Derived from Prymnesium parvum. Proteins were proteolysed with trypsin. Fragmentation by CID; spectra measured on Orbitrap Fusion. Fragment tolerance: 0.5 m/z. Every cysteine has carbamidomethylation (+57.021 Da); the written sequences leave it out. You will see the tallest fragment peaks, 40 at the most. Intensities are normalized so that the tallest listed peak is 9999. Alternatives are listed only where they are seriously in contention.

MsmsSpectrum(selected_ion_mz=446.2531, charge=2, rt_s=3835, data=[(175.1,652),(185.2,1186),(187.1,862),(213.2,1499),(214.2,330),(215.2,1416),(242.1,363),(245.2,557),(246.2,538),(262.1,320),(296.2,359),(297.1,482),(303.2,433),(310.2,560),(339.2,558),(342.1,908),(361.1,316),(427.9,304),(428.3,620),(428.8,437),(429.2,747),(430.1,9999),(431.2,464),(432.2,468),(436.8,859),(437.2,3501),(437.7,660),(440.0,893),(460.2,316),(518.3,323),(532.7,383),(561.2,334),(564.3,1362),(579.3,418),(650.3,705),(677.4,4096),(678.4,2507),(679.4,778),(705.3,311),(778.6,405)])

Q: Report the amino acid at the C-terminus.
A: Arginine, written R.

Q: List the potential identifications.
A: IVFATGQR [probable, 90%]

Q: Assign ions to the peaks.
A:
y1	175.1
a2	185.2
b2	213.2
y2	303.2
y3-H2O or b3-H2O	342.1
parent-H2O 2+	437.2